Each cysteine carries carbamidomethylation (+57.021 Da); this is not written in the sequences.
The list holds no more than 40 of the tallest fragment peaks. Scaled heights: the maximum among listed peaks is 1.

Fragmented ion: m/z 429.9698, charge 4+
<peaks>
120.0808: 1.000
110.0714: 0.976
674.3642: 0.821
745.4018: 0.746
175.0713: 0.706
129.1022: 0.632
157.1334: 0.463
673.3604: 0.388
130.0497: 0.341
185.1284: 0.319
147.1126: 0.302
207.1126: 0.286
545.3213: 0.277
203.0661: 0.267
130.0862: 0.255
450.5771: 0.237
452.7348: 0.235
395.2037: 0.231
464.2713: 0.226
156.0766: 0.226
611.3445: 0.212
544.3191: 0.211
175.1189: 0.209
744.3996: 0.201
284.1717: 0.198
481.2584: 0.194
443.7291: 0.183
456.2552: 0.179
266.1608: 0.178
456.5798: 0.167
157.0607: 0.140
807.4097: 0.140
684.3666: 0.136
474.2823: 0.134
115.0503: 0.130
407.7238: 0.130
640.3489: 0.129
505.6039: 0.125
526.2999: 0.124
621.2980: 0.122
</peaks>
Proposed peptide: DSFGIRHPSGHLEHK
Confidence in the match: near certain
Elemental formula: C75H113N25O22
Precursor mass error: +0.5 ppm
Bond coverage: 8 of 14
Source protein: Alpha-aminoadipic semialdehyde synthase, mitochondrial (AASS, Q9UDR5)
Precursor neutral mass: 1715.850 Da
Residues whose order the peaks leave open: D1-S2, G4-H7, S9-H11
Fragment ions:
<peaks>
120.0808: 1.000 (imm F)
110.0714: 0.976 (imm H)
674.3642: 0.821 (none)
745.4018: 0.746 (none)
175.0713: 0.706 (a2)
129.1022: 0.632 (y1-H2O)
157.1334: 0.463 (none)
673.3604: 0.388 (none)
130.0497: 0.341 (none)
185.1284: 0.319 (none)
147.1126: 0.302 (y1)
207.1126: 0.286 (y3++)
545.3213: 0.277 (none)
203.0661: 0.267 (b2)
130.0862: 0.255 (y1-NH3)
450.5771: 0.237 (none)
452.7348: 0.235 (y8++)
395.2037: 0.231 (y3-H2O)
464.2713: 0.226 (GIRH internal)
156.0766: 0.226 (none)
611.3445: 0.212 (none)
544.3191: 0.211 (none)
175.1189: 0.209 (none)
744.3996: 0.201 (none)
284.1717: 0.198 (y2)
481.2584: 0.194 (none)
443.7291: 0.183 (y8-H2O++)
456.2552: 0.179 (none)
266.1608: 0.178 (y2-H2O)
456.5798: 0.167 (y12+++)
157.0607: 0.140 (none)
807.4097: 0.140 (y7)
684.3666: 0.136 (y12++)
474.2823: 0.134 (FGIR internal)
115.0503: 0.130 (none)
407.7238: 0.130 (none)
640.3489: 0.129 (none)
505.6039: 0.125 (y13+++)
526.2999: 0.124 (y4)
621.2980: 0.122 (PSGHLE internal)
</peaks>

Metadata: The biological source of the sample is Homo sapiens. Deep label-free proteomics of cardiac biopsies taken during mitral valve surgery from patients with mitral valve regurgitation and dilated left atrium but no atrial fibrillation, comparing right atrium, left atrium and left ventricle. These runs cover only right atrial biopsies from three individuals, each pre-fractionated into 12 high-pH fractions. The sample: material: right atrium biopsy; clinical group: mitral valve regurgitation; fraction: 10. Enzymatic digestion was performed using trypsin. Which instrument and fragmentation? Q Exactive and HCD.